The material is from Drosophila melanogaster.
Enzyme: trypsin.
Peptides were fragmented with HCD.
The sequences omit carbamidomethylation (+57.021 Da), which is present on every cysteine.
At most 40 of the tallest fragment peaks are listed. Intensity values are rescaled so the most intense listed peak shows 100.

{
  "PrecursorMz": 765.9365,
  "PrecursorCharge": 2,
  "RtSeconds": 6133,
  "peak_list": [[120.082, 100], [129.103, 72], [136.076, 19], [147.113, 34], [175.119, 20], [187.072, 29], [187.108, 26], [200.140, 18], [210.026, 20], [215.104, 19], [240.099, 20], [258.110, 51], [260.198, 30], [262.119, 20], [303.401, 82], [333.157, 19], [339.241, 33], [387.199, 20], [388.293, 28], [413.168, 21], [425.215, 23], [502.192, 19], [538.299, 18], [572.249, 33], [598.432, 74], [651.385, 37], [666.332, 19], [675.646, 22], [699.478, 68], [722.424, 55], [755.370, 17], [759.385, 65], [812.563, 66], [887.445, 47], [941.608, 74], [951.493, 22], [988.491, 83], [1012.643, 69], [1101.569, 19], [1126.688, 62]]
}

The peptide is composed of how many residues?
The peptide is 14 residues long.

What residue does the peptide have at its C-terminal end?
That is lysine (K).

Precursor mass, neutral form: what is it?
1529.858 Da, i.e. (m/z − 1.00728) × 2.

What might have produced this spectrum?
EGAFNAEITPIKLK
Probability correct: 0.99

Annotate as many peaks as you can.
| m/z | ion |
|---|---|
| 120.08 | F immonium |
| 129.10 | y1-H2O |
| 147.11 | y1 |
| 187.07 | b2 |
| 240.10 | b3-H2O |
| 258.11 | b3 |
| 260.20 | y2 |
| 262.12 | int. FN |
| 333.16 | int. AFN |
| 339.24 | int. PIK |
| 388.29 | y3 |
| 502.19 | b5-NH3 |
| 572.25 | b6-H2O |
| 598.43 | y5 |
| 699.48 | y6 |
| 812.56 | y7 |
| 941.61 | y8 |
| 1012.64 | y9 |
| 1126.69 | y10 |

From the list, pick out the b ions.
b2 and b3.